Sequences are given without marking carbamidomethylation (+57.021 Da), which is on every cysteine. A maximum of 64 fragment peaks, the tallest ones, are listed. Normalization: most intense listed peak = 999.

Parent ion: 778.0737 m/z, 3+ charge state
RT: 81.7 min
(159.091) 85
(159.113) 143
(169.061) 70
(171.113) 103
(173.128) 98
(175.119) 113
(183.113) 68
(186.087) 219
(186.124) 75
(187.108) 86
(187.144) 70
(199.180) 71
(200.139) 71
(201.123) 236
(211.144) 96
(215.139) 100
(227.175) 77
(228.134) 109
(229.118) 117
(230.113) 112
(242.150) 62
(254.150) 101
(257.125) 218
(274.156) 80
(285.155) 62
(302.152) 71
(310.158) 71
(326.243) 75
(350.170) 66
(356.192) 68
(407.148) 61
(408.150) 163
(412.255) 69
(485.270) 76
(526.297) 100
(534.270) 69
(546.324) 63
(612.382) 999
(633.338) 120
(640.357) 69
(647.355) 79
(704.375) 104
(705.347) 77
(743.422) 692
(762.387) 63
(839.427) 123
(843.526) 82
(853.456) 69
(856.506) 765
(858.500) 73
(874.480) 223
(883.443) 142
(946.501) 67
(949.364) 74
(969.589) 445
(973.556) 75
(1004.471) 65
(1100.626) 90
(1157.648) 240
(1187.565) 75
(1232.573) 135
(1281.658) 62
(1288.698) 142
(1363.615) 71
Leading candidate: GQAVGLSMAGTAMGMLIMPQLVR
Match probability: 99%
Also possible: n/a
Modified residues: none; Formula: C99H174N28O28S4; Calculated mass: 2331.1935 Da; Precursor error: +2.5 ppm; Backbone bonds with an ion: 12 of 22; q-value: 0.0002; Protein match: Uncharacterized protein, isoform A (Dmel\CG8034, Q9VWJ1); Measured neutral mass: 2331.199 Da; Order not shown by the fragments: G1-Q2, G5-L6, S7-A12, P19-V22
Labelled peaks: 175.12 is y1, 612.38 is y5, 743.42 is y6, 856.51 is y7, 969.59 is y8, 1100.63 is y9, 1157.65 is y10, 1288.70 is y11, 186.09 is b2, 257.13 is b3, 356.19 is b4, 526.30 is b6, 1232.57 is b14, 1363.62 is b15, 169.06 is b2-NH3, 171.11 is internal AV, 173.13 is internal LS-CO, 183.11 is internal LS-H2O, 199.18 is internal LI-CO, 201.12 is internal LS, 227.18 is internal LI, 228.13 is internal AVG, 230.11 is internal AGT, 242.15 is internal QL, 302.15 is internal GML

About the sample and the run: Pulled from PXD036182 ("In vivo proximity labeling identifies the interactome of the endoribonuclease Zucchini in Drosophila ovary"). Origin (species): Drosophila melanogaster. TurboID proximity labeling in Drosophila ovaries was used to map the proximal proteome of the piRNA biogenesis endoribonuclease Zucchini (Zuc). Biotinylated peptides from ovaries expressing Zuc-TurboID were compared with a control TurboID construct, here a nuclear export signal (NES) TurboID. The sample: material: ovary; genotype: transgenic Zucchini-TurboID; treatment: bait: Zucchini-TurboID; extract: streptavidin-enriched biotinylated peptides. Cleavage enzyme: trypsin. The instrument was Orbitrap Eclipse, and the fragmentation method was HCD.